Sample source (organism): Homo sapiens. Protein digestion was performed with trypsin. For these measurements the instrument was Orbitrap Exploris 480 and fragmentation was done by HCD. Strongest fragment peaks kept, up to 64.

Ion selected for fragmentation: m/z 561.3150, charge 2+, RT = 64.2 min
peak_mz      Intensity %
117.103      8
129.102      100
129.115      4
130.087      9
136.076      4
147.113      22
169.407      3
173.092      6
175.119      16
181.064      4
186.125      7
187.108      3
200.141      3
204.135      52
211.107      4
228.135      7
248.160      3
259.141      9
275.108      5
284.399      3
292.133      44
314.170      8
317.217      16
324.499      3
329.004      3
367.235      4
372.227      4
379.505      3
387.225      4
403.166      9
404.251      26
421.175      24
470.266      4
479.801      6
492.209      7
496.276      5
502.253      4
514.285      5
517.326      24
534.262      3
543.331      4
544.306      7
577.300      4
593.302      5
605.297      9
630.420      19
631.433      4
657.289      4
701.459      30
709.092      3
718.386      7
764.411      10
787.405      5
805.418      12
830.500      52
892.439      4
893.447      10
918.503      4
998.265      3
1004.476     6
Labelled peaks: y1-H2O at 129.102, y1-NH3 at 130.087, y1 at 147.113, y2-H2O at 186.125, y2-NH3 at 187.108, y2 at 204.135, b2-NH3 at 275.108, b2 at 292.133, internal EAL at 314.170, y3 at 317.217, y4-NH3 at 387.225, b3-H2O at 403.166, y4 at 404.251, b3 at 421.175, y9^2 at 479.801, b4 at 492.209, a5 at 577.300, b5 at 605.297, y6 at 630.420, y7 at 701.459, b6 at 718.386, b7-H2O at 787.405, b7 at 805.418, y8 at 830.500, b8 at 918.503
Shortlist:
1. M[Dioxidation]KEALLSIGK (90%)
Modified residues: dioxidation on M1 | Molecular formula: C48H88N12O16S | Calculated monoisotopic mass: 1120.6162 Da | Mass error: -0.7 ppm | Share of listed intensity explained: 71% | Organism: Homo sapiens | Precursor neutral mass: 1120.615 Da | Stretches of unproven order: none